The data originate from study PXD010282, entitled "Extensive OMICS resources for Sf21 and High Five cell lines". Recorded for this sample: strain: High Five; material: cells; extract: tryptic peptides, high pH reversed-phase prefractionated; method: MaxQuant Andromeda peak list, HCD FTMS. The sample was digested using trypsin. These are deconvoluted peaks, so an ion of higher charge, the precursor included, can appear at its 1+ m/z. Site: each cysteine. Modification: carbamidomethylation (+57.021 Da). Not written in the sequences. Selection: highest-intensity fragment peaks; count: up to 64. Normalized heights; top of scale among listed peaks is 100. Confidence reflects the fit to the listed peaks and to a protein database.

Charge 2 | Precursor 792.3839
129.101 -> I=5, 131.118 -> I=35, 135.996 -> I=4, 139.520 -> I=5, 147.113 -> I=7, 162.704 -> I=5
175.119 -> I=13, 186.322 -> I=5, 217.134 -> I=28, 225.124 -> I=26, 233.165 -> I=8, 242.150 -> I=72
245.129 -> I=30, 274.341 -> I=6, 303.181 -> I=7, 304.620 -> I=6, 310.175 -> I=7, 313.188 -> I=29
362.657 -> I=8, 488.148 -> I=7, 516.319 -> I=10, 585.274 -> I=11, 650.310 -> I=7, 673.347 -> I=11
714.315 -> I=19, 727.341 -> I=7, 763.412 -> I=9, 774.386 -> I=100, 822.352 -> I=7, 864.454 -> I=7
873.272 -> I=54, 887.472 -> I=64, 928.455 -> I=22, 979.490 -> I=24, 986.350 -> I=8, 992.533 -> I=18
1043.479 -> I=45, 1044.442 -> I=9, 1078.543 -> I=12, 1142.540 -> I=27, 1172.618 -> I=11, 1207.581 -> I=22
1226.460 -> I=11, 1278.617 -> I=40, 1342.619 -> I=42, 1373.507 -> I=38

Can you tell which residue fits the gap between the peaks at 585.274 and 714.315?
The residue matching the gap of 129.041 is glutamate (E), residue mass 129.043.

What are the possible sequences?
LQAEVDTLEM[Oxidation]QYK
Match confidence: 0.99

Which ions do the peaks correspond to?
129.101 (y1-H2O); 147.113 (y1); 225.124 (b2-NH3); 242.150 (b2); 310.175 (y2); 313.188 (b3); 585.274 (y4); 714.315 (y5); 727.341 (y12-NH3²⁺); 864.454 (y7-CH4SO); 928.455 (y7); 1043.479 (y8); 1078.543 (y9-CH4SO); 1142.540 (y9); 1207.581 (y10-CH4SO); 1278.617 (y11-CH4SO); 1342.619 (y11)